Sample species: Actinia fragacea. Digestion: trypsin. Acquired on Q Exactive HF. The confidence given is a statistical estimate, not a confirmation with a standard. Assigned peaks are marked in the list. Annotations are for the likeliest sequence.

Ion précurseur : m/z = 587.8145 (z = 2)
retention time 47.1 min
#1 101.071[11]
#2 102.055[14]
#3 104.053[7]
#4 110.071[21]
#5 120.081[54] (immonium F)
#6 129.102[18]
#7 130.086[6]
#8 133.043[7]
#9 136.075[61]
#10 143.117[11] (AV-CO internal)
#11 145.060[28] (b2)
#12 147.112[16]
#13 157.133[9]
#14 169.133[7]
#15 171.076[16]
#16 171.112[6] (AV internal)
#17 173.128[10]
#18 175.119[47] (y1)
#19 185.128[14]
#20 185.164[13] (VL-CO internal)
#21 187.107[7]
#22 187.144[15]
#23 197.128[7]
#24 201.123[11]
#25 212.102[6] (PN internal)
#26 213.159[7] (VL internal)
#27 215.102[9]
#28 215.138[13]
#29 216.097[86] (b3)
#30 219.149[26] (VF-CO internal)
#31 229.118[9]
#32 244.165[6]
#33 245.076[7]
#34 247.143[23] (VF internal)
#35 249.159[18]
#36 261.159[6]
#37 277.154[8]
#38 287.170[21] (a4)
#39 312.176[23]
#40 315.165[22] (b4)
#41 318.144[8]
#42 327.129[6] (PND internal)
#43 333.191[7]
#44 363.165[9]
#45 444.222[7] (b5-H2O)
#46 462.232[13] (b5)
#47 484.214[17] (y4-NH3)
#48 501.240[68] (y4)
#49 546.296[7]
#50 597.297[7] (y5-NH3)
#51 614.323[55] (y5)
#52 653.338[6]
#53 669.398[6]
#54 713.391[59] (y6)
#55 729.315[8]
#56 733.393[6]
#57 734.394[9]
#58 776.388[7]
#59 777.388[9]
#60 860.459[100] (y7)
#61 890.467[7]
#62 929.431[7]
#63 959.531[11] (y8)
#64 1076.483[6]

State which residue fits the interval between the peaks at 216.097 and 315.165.
Peak-to-peak difference 99.068; matches valine (V), residue mass 99.068.

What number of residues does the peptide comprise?
Residue count: 11.

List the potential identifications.
SGAVFVLPNDR (secure)

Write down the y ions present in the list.
y1, y4, y5, y6, y7 and y8.

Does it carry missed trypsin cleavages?
None.

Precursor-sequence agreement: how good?
Computed m/z 587.8144, giving +0.2 ppm error.

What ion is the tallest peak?
Peak at m/z 860.459, assigned y7: the last 7 residues (FVLPNDR), charge 1+.